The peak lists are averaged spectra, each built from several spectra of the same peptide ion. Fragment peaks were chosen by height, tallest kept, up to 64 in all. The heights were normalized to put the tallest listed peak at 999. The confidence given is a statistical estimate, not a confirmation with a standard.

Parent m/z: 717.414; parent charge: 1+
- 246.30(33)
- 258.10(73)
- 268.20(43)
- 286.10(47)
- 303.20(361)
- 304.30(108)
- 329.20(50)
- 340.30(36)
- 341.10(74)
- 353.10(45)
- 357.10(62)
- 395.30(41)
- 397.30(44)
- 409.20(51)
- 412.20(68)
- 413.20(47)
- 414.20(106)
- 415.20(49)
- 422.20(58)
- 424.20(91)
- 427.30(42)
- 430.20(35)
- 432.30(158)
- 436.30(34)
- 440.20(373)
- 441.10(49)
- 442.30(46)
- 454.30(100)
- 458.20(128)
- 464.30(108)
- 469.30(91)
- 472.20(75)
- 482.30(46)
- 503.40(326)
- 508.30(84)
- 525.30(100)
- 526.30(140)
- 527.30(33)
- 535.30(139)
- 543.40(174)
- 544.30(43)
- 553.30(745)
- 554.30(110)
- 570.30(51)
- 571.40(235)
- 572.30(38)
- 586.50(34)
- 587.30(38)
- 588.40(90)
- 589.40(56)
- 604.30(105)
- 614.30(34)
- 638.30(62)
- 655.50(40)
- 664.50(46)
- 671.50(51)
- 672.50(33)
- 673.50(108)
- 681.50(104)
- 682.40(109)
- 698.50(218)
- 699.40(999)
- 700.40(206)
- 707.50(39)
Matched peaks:
ion	m/z
y3+	303.20
y4+	432.30
y5+	503.40
y6+	604.30
b6+	571.40
y4-H2O+	414.20
b5-H2O+	454.30
b6-H2O+	553.30
a6+	543.40
prec-H2O+	699.40
b6-H2O+ 13C	554.30
b6+ 13C	572.30
Interpretation: LTAEGVK [0.99]
Chemical formula: C31H56N8O11
Monoisotopic mass: 716.4069 Da
Matched intensity: 47%
Backbone bonds with an ion: 5 of 6
Residues whose order the peaks leave open: G5-V6

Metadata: Source species: Escherichia coli. Acquired with CID fragmentation. Fragment m/z values are accurate only to about 0.5.